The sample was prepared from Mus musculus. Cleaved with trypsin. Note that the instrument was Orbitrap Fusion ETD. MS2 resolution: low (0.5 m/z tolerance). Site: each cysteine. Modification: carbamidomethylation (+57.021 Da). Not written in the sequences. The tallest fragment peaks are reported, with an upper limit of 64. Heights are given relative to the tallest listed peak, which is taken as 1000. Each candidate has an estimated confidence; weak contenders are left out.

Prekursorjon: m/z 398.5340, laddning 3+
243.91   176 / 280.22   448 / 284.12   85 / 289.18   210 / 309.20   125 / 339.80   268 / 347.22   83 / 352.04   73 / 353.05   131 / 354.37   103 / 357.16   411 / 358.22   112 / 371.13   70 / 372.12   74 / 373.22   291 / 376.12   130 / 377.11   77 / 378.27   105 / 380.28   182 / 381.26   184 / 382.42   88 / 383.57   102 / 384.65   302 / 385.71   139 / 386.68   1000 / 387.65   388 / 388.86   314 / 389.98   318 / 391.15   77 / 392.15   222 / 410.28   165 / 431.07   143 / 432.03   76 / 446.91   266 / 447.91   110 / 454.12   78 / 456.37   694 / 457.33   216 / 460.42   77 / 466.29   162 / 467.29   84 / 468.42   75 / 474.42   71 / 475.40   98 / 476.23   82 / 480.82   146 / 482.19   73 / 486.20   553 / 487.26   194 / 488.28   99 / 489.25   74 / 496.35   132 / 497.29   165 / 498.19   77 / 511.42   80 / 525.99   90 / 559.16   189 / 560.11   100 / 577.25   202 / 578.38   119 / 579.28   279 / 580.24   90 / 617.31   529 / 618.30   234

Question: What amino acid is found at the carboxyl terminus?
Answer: Lysine, K.

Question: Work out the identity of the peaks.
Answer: 357.16 (y3), 486.20 (y4), 617.31 (y5), 309.20 (y5++), 373.22 (y6++), 446.91 (y7++), 497.29 (y8++), 577.25 (b5), 289.18 (b5++), 280.22 (b5-H2O++), 358.22 (y3 13C), 487.26 (y4 13C), 618.30 (y5 13C)

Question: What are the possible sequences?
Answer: {"EATFQMELPK": 0.99}

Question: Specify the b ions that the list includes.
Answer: b5.

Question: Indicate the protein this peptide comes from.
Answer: Inter-alpha-trypsin inhibitor heavy chain H4 (ITIH4, Q3T052, Bos taurus), residues 67 to 76.

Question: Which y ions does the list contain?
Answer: y3, y4, y5, y6, y7 and y8.